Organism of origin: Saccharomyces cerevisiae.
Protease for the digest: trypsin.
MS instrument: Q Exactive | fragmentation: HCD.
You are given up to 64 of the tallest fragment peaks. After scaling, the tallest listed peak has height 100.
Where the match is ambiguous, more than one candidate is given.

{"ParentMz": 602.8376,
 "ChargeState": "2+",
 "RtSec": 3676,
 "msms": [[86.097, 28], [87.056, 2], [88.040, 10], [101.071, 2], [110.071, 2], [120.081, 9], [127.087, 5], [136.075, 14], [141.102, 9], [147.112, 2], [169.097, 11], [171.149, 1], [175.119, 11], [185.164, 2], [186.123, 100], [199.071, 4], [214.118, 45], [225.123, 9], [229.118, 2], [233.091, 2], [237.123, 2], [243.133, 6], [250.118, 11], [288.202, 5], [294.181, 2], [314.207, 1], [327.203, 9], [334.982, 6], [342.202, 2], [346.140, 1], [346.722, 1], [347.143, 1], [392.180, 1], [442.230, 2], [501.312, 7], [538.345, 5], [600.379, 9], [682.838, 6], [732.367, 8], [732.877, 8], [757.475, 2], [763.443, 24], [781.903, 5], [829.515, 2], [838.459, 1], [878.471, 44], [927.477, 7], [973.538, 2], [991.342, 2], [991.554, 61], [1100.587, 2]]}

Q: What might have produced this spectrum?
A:
1) NVLDYVNVIR [0.99]

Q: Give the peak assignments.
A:
175.12: y1
288.20: y2
501.31: y4
600.38: y5
763.44: y6
878.47: y7
991.55: y8
214.12: b2
327.20: b3
442.23: b4
973.54: y8-H2O
87.06: a1
186.12: a2
229.12: internal-LD
392.18: internal-LDY
86.10: imm(L/I)
88.04: imm(D)
136.08: imm(Y)

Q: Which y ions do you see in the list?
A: y1, y2, y4, y5, y6, y7 and y8.

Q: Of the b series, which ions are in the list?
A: b2, b3 and b4.

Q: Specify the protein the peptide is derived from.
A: DNA primase small subunit (PRI1, P10363), residues 186 to 195.